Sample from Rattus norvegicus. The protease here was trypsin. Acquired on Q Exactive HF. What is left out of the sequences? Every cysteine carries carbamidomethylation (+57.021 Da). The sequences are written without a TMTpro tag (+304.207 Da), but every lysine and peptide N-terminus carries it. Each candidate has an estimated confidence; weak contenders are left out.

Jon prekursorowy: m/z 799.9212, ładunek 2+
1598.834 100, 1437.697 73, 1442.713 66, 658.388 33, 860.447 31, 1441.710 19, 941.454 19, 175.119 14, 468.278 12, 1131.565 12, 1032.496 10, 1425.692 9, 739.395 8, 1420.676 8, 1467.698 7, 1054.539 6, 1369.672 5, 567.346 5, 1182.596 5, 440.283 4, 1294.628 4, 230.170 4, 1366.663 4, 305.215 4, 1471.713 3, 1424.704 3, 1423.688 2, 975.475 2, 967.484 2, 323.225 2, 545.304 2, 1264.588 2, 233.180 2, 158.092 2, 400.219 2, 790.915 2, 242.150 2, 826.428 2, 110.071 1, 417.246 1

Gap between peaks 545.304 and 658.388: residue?
Difference 113.084, in line with leucine or isoleucine (L/I) (residue mass 113.084).

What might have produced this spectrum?
YVGDSDLQLER
Match probability: 99%

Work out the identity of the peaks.
175.119 (y1) | 417.246 (y3) | 545.304 (y4) | 658.388 (y5) | 860.447 (y7) | 975.475 (y8) | 1032.496 (y9) | 1131.565 (y10) | 468.278 (b1) | 567.346 (b2) | 739.395 (b4) | 826.428 (b5) | 941.454 (b6) | 1054.539 (b7) | 1182.596 (b8) | 158.092 (y1-NH3) | 400.219 (y3-NH3) | 440.283 (a1) | 790.915 (precursor-H2O++) | 1598.834 (precursor) | 305.215 (cleaved tag)

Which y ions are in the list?
y1, y3, y4, y5, y7, y8, y9 and y10.

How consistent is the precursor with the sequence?
Theoretical m/z 799.9209; mass error +0.4 ppm.